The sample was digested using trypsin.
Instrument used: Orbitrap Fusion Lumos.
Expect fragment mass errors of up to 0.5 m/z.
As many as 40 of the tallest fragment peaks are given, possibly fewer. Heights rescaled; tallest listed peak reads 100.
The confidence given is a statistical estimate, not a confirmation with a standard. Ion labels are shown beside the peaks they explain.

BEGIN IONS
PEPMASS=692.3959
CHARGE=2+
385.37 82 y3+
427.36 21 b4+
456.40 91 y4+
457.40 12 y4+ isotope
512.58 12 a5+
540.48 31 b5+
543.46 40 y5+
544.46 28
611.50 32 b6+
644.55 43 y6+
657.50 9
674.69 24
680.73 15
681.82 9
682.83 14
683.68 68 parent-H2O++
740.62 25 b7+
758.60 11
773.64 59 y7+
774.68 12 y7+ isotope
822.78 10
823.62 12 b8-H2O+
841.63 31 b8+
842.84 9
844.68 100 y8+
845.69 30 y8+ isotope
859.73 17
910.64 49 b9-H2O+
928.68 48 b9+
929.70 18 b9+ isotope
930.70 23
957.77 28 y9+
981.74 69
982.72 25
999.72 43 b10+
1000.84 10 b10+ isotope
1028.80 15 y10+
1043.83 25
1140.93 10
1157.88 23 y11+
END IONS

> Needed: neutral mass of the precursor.
Mass (neutral) 1382.777 Da, computed as (m/z − 1.00728) × 2.

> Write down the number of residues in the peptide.
The peptide is 13 residues long.

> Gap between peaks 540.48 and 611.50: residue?
Spacing 71.02 -> alanine (A), residue mass 71.04.

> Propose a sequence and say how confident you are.
ILEAIAETSAPLR (confidence 0.99)

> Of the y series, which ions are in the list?
y3, y4, y5, y6, y7, y8, y9, y10 and y11.

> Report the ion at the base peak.
m/z 844.68 is labelled y8+, which refers to the last 8 residues (AETSAPLR), charge 1+.

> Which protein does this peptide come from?
NAD(P)-binding domain-containing protein (SELMODRAFT_99168, D8RQE1), residues 279 to 291 (shared; other genes: 1).